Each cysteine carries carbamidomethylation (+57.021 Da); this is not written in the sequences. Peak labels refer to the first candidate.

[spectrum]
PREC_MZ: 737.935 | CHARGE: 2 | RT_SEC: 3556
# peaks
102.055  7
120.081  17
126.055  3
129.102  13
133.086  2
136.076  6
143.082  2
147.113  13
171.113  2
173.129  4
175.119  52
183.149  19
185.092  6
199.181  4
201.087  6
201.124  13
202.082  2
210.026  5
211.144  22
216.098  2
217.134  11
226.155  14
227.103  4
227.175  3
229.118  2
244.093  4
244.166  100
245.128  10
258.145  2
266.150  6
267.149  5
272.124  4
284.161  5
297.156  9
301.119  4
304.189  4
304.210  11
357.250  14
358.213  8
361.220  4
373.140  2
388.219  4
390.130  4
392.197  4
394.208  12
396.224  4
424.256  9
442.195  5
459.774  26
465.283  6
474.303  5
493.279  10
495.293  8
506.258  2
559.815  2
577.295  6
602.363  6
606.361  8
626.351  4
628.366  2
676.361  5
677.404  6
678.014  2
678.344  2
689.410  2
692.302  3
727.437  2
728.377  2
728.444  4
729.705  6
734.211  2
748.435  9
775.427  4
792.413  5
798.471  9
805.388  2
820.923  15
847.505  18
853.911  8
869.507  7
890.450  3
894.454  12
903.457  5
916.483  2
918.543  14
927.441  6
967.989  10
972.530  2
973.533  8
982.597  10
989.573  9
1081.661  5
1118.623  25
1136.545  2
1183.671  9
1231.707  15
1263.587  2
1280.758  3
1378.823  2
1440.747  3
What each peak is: {"y1 +K": 147.11, "y2 +P": 244.17, "y3 +L": 357.25, "y6 +AAE": 628.37, "y7 +V": 727.44, "y8 +A": 798.47, "y9 +A": 869.51, "y10 +L": 982.60, "y11 +V": 1081.66, "y13 +AQ": 1280.76, "y14 2+ +P": 689.41, "b3 +PPA": 266.15, "b4 +Q": 394.21, "b5 +V": 493.28, "b6 +L": 606.36, "b7 +A": 677.40, "b8 +A": 748.44, "b9 +V": 847.51, "b10 +A": 918.54, "b11 +A": 989.57, "b12 +E": 1118.62, "b13 +L": 1231.71, "y1-H2O": 129.10, "y2-H2O": 226.16, "a5": 465.28, "AAE internal": 272.12, "PAQ internal": 297.16, "PAQV internal": 396.22, "E immonium": 102.06}
ID: PPAQVLAAVAAELPK
Certainty: very high, 99%
Other possibilities: none found
Modifications: none
Molecular formula: C68H115N17O19
Monoisotopic mass: 1473.8555 Da
Bonds covered: 14 of 14
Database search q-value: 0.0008
Observed mass: 1473.855 Da
Order taken from the database: none

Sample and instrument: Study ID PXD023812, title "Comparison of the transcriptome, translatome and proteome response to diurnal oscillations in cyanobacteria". The sample material stems from Synechocystis sp. PCC 6803 substr. GT-I. Bead-beating lysis in 8 M urea/TEAB, DTT/CAA reduction-alkylation, Lys-C then trypsin digestion, C18 Sep-Pak cleanup; nanoLC on 50 cm C18 column, 90 min gradient, Q Exactive HF data-dependent Top 8 acquisition. Experimental condition: strain: PCC 6803 substrain GT-I; material: cells; medium: BG-11; setting: turbidostat photobioreactor, artificial day-night light regime, 7% CO2. Proteolysis was carried out with trypsin. Instrument: Q Exactive HF, HCD.